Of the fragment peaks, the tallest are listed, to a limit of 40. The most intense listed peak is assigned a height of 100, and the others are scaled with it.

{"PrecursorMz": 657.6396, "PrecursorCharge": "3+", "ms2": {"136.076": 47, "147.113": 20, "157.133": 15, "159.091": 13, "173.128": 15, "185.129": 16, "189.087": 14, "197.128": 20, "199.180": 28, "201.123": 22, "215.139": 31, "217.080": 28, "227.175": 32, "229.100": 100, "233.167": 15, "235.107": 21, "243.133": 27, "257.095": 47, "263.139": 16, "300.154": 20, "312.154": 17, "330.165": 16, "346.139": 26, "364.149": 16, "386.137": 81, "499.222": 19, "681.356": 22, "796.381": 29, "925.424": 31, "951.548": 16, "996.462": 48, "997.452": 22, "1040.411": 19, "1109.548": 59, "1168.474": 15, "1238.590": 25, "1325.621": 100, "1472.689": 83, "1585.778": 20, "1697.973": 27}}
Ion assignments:
Imm-Y: 136.076
y1: 147.113
int. LA-CO: 157.133
int. LA: 185.129
int. SE-CO: 189.087
int. LE-CO: 215.139
int. SE: 217.080
a2: 229.100
int. FS: 235.107
int. LE: 243.133
b2: 257.095
int. SEL-H2O: 312.154
int. SEL: 330.165
int. FSE-H2O: 346.139
int. FSE: 364.149
b3: 386.137
b4: 499.222
y5: 681.356
y6: 796.381
y7: 925.424
y8: 996.462
y9: 1109.548
y10: 1238.590
y11: 1325.621
y12: 1472.689
y13: 1585.778
Match: C(pyrocam)LELFSELAEDKENYK
Confidence: 75%
Runners-up: none found
Neutral mass: 1969.897 Da

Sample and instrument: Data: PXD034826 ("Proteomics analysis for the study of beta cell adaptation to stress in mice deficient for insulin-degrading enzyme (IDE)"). Biological source: Mus musculus. The sample: strain: NOD; material: pancreatic islets. The digesting enzyme was trypsin. Acquired on timsTOF. These are deconvoluted peaks, so an ion of higher charge, the precursor included, can appear at its 1+ m/z.